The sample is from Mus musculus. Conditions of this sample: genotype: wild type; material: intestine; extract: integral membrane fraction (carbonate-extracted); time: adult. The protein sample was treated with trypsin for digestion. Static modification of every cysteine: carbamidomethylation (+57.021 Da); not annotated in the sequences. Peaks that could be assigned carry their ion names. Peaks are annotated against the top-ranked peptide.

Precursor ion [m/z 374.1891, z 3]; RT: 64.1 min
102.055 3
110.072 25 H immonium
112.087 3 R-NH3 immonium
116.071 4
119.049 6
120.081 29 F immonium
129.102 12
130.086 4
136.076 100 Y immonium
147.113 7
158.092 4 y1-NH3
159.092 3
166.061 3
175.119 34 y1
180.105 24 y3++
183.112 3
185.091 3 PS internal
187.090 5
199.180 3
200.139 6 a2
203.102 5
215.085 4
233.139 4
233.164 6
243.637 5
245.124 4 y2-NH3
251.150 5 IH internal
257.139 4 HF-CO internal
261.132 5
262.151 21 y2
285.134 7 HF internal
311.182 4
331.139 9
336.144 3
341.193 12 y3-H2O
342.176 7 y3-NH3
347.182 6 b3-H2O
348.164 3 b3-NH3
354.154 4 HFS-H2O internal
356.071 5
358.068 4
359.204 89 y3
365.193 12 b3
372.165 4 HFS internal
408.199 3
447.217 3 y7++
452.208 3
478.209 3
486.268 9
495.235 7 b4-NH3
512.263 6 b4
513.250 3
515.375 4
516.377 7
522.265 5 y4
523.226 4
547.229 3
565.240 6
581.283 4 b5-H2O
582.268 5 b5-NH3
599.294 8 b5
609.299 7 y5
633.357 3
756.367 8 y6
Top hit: NIHFSYPSR, probability 99%
Modifications: none
Formula: C51H73N15O14
Calculated monoisotopic mass: 1119.5461 Da
Precursor mass error: -0.6 ppm
Backbone bonds with an ion: 7 of 8
Taxon: Mus musculus
Observed mass: 1119.545 Da
Order taken from the database: N1-I2